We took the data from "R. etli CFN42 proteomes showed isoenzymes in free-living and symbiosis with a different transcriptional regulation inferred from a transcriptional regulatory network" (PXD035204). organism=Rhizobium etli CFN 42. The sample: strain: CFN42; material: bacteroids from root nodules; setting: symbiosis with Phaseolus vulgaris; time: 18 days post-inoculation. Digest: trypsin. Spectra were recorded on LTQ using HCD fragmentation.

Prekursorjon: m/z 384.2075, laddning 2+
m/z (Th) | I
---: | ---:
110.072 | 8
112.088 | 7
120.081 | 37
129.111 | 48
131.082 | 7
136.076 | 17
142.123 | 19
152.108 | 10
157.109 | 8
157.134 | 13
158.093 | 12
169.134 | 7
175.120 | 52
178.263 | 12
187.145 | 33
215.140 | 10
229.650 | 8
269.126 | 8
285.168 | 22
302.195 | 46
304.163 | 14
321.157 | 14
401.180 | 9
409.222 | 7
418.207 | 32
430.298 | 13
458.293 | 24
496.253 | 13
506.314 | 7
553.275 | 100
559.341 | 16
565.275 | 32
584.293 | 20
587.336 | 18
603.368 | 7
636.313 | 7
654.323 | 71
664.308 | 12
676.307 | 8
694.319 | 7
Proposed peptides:
1) LTGSAYR, probability 99%
Formula: C33H54N10O11
Theoretical neutral mass: 766.3974 Da
Share of listed intensity explained: 43%
Measured neutral mass: 766.400 Da
Peak assignments: 553.275 = y5 | 654.323 = y6 | 175.120 = y1 | 187.145 = a2 | 136.076 = Imm-Y | 321.157 = y2-NH3 | 496.253 = y4 | 158.093 = y1-NH3 | 215.140 = b2 | 157.109 = y1-H2O | 112.088 = Imm-R-NH3 | 409.222 = y3 | 636.313 = y6-H2O